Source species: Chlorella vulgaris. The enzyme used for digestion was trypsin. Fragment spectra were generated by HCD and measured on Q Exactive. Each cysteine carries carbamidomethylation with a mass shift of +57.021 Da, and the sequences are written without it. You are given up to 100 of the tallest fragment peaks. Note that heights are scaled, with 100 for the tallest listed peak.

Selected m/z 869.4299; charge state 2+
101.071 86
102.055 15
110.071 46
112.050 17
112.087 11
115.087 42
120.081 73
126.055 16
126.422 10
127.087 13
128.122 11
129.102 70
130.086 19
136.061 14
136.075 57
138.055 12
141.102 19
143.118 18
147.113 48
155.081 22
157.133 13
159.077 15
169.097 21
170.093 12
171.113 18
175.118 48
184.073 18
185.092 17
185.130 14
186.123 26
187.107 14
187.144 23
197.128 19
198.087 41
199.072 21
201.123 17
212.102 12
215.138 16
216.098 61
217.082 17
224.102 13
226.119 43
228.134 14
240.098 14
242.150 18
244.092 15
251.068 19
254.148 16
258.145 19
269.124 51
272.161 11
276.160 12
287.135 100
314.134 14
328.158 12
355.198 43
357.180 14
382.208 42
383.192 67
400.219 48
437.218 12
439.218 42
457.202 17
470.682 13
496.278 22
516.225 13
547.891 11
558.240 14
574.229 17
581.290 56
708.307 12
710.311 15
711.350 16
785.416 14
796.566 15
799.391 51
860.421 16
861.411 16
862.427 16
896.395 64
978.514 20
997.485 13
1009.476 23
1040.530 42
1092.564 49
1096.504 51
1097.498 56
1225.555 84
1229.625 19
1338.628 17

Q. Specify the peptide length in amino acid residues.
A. Residues: 16.

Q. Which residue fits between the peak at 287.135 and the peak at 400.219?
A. Gap 113.084: leucine or isoleucine (L/I), residue mass 113.084.

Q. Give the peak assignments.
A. y1 +K 147.113 | y2 +E 276.160 | y3 +Y 439.218 | y5 +AA 581.290 | y8 +GEE 896.395 | y9 +L 1009.476 | y10 +S 1096.504 | y11 +E 1225.555 | y12 +I 1338.628 | b2 +QS 216.098 | b3 +A 287.135 | b4 +L 400.219 | y1-H2O 129.102 | y1-NH3 130.086 | y2-H2O 258.145 | b2-H2O 198.087 | b2-NH3 199.072 | b3-H2O 269.124 | b4-H2O 382.208 | b4-NH3 383.192 | b5-NH3 496.278 | a1 101.071 | p-H2O++ 860.421 | LG-CO internal 143.118 | AL-CO internal 157.133 | SA internal 159.077 | LG internal 171.113 | AL internal 185.130 | SL internal 201.123 | ES internal 217.082 | SAL-H2O internal 254.148 | SAL internal 272.161 | imm(E) 102.055 | imm(Y) 136.075 | y10 M+1 1097.498

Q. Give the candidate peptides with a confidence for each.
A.
1. QSALIESLGEEAAYEK (confident, 99%)

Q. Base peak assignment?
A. The peak at m/z 287.135 is assigned to b3, which represents the first 3 residues (QSA), charge 1+.

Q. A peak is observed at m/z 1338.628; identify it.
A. mz=1338.628; ion=y12; description=the last 12 residues (IESLGEEAAYEK), charge 1+

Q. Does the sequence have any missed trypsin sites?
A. Zero.

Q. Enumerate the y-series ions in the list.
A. y1, y2, y3, y5, y8, y9, y10, y11 and y12.